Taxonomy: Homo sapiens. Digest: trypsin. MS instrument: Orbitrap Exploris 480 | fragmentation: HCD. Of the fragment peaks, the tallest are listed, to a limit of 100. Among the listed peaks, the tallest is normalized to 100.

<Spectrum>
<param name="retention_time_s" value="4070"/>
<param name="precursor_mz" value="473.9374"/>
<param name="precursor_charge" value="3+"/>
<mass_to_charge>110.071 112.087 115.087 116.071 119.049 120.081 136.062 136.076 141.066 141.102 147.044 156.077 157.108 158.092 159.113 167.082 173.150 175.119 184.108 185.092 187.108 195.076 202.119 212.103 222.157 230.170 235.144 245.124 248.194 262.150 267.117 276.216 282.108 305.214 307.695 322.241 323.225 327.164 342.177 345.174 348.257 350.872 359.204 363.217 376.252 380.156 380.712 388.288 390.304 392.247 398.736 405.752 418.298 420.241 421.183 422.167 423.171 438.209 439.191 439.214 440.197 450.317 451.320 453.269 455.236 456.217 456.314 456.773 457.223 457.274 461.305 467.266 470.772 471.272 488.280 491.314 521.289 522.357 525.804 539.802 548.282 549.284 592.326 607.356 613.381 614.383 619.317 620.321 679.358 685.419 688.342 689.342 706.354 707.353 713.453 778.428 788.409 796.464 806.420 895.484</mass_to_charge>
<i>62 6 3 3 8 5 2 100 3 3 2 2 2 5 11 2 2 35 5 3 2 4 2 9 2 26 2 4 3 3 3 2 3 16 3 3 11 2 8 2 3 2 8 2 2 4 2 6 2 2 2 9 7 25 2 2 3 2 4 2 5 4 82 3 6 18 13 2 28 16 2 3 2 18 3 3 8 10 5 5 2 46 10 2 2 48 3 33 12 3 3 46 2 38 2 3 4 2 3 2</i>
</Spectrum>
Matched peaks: 136.076 Y immonium | 451.320 y1 | 614.383 y2 | 689.342 b4-H2O | 549.284 b2 | 707.353 b4 | 620.321 b3 | 420.241 b1 | 305.214 tag ion | 679.358 a4 | 159.113 internal SV-CO | 592.326 a3 | 521.289 a2 | 788.409 b5-H2O | 307.695 y2(2+) | 806.420 b5 | 778.428 a5 | 392.247 a1 | 187.108 internal SV | 713.453 y3
Proposed peptide: [TMTpro]-DEASVYK[TMTpro]
Confidence in the match: 95%
Modified residues: a TMTpro tag on the N-terminus and a TMTpro tag on K7
Calculated monoisotopic mass: 1418.7902 Da
Precursor mass error: +0.1 ppm
Cleavages seen: 6 of 6
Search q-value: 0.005
Protein match: Protein O-GlcNAcase (OGA, O60502)
Position in protein: 724-730
Protein's organism: Homo sapiens
Order not fixed by the main ion series: none